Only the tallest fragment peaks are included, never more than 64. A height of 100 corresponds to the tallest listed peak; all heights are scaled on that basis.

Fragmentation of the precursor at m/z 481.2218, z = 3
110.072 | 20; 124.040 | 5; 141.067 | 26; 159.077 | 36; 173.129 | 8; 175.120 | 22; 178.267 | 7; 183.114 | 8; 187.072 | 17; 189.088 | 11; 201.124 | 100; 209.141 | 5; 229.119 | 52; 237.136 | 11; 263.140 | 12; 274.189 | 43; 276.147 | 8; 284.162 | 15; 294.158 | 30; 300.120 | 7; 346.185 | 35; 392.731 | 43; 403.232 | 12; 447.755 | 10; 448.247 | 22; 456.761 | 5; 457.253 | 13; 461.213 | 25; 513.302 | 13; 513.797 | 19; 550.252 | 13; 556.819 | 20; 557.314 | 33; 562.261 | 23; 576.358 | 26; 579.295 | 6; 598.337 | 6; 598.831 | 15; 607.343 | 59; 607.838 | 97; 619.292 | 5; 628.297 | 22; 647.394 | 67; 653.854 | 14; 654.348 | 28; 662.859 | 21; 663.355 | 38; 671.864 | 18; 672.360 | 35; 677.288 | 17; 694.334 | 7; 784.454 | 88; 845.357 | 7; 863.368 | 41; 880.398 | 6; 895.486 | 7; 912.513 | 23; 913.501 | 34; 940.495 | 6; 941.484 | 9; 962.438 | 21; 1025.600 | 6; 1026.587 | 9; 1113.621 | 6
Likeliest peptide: GEGVHVWDTDGNR
Est. probability: 0.99
Modifications: none
Calculated mass: 1440.6382 Da
Cleavages seen: 9 of 12
From protein: ornithine aminotransferase (rocD, Q2K3I7)
Stretches of unproven order: G1-E2, G3-V4, G11-N12
Ion assignments: imm(H) = 110.07, a2 = 159.08, y1 = 175.12, b2 = 187.07, GVH internal = 294.16, y3 = 346.19, y4 = 461.21, y9++ = 550.25, y5 = 562.26, b6 = 579.30, y11-H2O++ = 619.29, y11++ = 628.30, y6 = 677.29, y7-H2O = 845.36, y7 = 863.37, b8 = 880.40, y8 = 962.44

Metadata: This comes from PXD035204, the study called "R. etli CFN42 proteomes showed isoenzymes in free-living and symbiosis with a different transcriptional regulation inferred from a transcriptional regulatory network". Sample: Rhizobium etli CFN 42. Digestion protease: trypsin. Peptides were fragmented with HCD and the spectra were recorded on LTQ.